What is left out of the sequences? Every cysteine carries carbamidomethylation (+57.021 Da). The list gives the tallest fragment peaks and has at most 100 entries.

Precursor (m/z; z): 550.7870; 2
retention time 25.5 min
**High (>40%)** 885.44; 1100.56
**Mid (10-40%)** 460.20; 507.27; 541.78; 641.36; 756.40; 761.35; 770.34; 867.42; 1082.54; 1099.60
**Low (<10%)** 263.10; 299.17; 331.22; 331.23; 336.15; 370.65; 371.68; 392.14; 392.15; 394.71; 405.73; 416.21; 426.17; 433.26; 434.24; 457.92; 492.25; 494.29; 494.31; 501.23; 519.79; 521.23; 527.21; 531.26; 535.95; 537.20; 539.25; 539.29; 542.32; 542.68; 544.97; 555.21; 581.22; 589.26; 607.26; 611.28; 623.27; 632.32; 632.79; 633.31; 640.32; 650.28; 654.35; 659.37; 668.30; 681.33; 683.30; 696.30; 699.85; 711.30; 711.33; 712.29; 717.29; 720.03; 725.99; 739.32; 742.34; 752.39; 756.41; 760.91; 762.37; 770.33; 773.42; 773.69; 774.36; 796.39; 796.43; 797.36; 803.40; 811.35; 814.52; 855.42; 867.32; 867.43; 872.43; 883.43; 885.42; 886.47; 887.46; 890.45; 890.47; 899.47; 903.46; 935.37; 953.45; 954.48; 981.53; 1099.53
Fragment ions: 331.23 [y3]; 426.17 [internal-DFY]; 460.20 [b4]; 494.29 [y4]; 507.27 [y8^2]; 539.25 [internal-DFYL]; 541.78 [precursor-H2O^2]; 555.21 [internal-EDFY]; 589.26 [b5-H2O]; 607.26 [b5]; 641.36 [y5]; 742.34 [a6]; 756.40 [y6]; 770.34 [b6]; 855.42 [a7]; 867.43 [y7-H2O]; 883.43 [b7]; 885.44 [y7]; 954.48 [b8]; 1100.56 [precursor]
Shortlist:
1) SKEDFYLAK: 99%
Chemical formula: C51H77N11O16
Explained intensity: 49%
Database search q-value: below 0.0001
From protein: Endoribonuclease YbeY (ybeY, A0A3M7TCN4)
Location: 125-133

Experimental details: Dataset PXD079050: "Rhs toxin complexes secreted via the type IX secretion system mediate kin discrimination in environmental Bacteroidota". Sample origin: Chryseobacterium nematophagum. Conditions of this sample: material: culture supernatant (secreted proteins); time: overnight culture; extract: TCA precipitation. The proteins had been digested by trypsin. MS/MS acquired on timsTOF HT.